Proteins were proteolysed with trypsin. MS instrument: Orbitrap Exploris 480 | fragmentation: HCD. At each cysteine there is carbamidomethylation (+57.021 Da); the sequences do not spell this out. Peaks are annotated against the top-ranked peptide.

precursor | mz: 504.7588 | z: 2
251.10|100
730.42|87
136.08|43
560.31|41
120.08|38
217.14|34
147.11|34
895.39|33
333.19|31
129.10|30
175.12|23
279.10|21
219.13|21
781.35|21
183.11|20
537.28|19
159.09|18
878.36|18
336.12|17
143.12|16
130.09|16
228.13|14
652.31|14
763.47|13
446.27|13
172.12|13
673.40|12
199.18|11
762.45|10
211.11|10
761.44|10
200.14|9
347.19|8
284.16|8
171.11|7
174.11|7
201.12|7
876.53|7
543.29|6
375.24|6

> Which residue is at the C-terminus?
The residue is arginine (R).

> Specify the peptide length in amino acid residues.
Length: 9 residues.

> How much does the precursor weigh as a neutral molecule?
Neutral mass = 2 × (m/z − 1.00728) = 1007.503 Da.

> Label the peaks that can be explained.
175.12 (y1 +R) | 375.24 (y3 +SL) | 446.27 (y4 +A) | 560.31 (y5 +N) | 673.40 (y6 +L) | 730.42 (y7 +G) | 279.10 (b2 +DY) | 336.12 (b3 +G) | 543.29 (y5-NH3) | 251.10 (a2) | 143.12 (internal GL-CO) | 171.11 (internal GL) | 183.11 (internal SL-H2O) | 200.14 (internal LN-CO) | 201.12 (internal SL) | 228.13 (internal LN) | 136.08 (imm(Y))

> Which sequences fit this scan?
1) DYGLNASLR: 0.99

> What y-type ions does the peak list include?
y1, y3, y4, y5, y6 and y7.

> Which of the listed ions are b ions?
b2 and b3.

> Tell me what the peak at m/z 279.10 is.
m/z 279.10 is labelled b2, which refers to the first 2 residues (DY), charge 1+.